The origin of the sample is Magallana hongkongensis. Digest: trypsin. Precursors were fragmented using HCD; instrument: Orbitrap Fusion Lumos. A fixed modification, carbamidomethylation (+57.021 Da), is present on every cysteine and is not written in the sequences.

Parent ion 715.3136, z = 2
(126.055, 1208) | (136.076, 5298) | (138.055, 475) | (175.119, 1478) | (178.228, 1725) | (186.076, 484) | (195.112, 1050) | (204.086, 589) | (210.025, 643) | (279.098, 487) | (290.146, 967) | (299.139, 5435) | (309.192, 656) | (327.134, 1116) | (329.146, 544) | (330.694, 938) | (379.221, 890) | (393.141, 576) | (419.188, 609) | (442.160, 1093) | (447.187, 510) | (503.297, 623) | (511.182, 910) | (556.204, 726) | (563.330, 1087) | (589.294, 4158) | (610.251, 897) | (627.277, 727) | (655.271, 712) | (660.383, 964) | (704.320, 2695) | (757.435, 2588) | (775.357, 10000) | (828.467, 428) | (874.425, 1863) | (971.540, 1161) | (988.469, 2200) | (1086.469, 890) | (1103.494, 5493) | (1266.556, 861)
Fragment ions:
175.119,y(1)
290.146,y(2)
874.425,y(8)
988.469,y(9)
1103.494,y(10)
1266.556,y(11)
327.134,b(2)
442.160,b(3)
556.204,b(4)
1086.469,y(10)-NH3
299.139,a(2)
279.098,internal YN[Deamidated]
393.141,internal YN[Deamidated]N
136.076,Y immonium
Peptide call: YYN[Deamidated]NIADGLDDR
Est. probability: 0.99
Other candidates: none
Mods: deamidation on N3
Bonds covered: 6 of 11
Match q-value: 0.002